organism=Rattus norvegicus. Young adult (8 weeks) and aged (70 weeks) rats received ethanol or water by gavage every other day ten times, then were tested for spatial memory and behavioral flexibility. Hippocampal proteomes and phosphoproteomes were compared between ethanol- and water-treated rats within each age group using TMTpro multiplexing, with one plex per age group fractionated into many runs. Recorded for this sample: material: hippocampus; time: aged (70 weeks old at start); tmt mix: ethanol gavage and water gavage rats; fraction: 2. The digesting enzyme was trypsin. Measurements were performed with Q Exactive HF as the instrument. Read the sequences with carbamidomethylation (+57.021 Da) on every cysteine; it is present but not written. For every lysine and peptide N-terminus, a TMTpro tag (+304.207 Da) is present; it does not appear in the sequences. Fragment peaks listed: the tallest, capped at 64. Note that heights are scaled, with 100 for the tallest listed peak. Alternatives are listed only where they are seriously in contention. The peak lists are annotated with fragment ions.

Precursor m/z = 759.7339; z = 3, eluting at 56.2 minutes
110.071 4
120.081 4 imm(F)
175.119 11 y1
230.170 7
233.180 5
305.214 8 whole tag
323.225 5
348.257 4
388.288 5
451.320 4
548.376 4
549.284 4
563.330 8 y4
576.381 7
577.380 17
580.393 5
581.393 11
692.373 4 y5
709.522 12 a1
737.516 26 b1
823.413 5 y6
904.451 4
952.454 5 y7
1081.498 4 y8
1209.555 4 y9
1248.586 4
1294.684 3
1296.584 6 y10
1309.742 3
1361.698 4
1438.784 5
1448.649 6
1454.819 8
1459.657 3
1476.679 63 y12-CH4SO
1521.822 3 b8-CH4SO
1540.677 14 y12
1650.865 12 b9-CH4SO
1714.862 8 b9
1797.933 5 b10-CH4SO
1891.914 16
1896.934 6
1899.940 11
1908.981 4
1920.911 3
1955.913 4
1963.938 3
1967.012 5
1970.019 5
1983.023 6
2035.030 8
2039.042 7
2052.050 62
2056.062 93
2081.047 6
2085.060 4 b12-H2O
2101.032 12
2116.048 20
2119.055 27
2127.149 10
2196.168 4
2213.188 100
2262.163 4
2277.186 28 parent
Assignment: KPM(ox)SQEEMEFIQR
Posterior probability: 90%
PTMs: oxidation on M3
Theoretical neutral mass: 2276.1790 Da
Precursor error: +0.4 ppm
Share of listed intensity explained: 30%
Bonds covered: 9 of 12
Residues the ladder does not order: P2-M3, F10-Q12